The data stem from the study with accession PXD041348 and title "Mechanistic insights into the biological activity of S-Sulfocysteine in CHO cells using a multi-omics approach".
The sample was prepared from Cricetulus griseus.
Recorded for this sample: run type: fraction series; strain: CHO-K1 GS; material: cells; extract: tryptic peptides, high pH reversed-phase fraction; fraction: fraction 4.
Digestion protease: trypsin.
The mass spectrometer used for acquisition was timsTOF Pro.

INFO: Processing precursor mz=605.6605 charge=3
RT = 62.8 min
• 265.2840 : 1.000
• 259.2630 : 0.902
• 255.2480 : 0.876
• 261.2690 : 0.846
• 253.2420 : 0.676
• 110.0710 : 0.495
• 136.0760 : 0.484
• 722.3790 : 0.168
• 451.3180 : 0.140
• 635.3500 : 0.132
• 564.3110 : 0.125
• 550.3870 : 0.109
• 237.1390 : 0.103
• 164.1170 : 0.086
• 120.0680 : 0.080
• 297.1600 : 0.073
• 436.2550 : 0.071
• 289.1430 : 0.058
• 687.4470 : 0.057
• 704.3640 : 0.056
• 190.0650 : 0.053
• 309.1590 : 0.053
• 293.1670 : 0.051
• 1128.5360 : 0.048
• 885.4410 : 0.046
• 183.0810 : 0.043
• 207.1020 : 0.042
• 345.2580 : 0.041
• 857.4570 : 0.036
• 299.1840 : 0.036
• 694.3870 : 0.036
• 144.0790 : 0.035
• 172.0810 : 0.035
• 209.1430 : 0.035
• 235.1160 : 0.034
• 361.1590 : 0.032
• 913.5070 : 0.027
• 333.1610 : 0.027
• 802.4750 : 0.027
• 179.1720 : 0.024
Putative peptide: [TMTpro]-MQASYQDHVK[TMTpro]
Chance of being right: 0.99
Chemical formula: C67[13C]14H129N17[15N]4O23S | Precursor mass error: -2.5 ppm | Matched intensity: 28% | Bonds covered: 9 of 9 | Neutral mass: 1813.960 Da | Residues the ladder does not order: none
Ions assigned: 110.0710 Imm-H, 136.0760 Imm-Y, 436.2550 b1, 451.3180 y1, 550.3870 y2, 564.3110 b2, 635.3500 b3, 687.4470 y3, 694.3870 a4, 704.3640 b4-H2O, 722.3790 b4, 802.4750 y4, 885.4410 b5, 913.5070 y5-NH3, 1128.5360 b7